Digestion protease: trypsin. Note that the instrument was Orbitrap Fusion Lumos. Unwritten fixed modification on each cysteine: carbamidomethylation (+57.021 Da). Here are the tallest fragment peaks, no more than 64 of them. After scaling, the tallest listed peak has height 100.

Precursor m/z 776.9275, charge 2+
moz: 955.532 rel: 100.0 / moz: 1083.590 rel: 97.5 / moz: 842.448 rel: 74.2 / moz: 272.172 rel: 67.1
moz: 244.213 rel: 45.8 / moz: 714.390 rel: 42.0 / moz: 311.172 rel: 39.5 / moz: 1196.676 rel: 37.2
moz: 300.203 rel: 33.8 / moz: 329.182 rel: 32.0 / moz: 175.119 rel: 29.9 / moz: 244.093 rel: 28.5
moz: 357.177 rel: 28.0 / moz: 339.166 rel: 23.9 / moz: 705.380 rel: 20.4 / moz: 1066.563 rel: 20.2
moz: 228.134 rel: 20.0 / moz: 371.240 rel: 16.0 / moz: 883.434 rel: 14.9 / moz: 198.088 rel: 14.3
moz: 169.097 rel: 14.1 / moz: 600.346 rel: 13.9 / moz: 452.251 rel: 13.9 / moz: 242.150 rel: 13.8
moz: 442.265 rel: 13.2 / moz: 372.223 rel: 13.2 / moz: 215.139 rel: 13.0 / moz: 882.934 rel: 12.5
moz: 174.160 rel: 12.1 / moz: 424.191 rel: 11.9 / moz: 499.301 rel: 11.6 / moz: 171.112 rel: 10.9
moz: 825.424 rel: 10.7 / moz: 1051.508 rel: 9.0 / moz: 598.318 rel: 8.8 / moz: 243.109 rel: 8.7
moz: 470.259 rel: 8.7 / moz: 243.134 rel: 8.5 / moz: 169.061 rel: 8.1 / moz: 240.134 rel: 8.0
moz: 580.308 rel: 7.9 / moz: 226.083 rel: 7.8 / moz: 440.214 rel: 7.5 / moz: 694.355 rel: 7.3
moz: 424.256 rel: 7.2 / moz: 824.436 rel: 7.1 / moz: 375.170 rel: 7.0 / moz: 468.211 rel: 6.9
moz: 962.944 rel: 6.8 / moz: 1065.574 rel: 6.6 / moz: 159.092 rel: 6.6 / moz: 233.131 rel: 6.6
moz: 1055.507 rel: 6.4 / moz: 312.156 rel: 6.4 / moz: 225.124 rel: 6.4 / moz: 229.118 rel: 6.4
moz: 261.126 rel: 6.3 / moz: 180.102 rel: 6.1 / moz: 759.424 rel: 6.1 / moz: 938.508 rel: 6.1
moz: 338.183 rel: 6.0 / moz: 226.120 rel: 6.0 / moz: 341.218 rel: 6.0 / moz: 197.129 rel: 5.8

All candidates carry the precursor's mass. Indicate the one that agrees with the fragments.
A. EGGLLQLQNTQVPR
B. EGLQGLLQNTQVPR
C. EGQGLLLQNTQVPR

Which one? A, EGGLLQLQNTQVPR.

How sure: 99%
Assignments: [(169.061, "b2-H2O"), (171.112, "int GL"), (175.119, "y1"), (197.129, "int VP"), (226.083, "b3-H2O"), (228.134, "int QV"), (242.150, "int LQ"), (243.109, "int QN"), (244.093, "b3"), (272.172, "y2"), (329.182, "a4"), (339.166, "b4-H2O"), (341.218, "int GGLL"), (357.177, "b4"), (371.240, "y3"), (442.265, "a5"), (452.251, "b5-H2O"), (470.259, "b5"), (499.301, "y4"), (580.308, "b6-H2O"), (598.318, "b6"), (600.346, "y5"), (714.390, "y6"), (824.436, "y7-H2O"), (825.424, "y7-NH3"), (842.448, "y7"), (938.508, "y8-NH3"), (955.532, "y8"), (1065.574, "y9-H2O"), (1066.563, "y9-NH3"), (1083.590, "y9"), (1196.676, "y10")]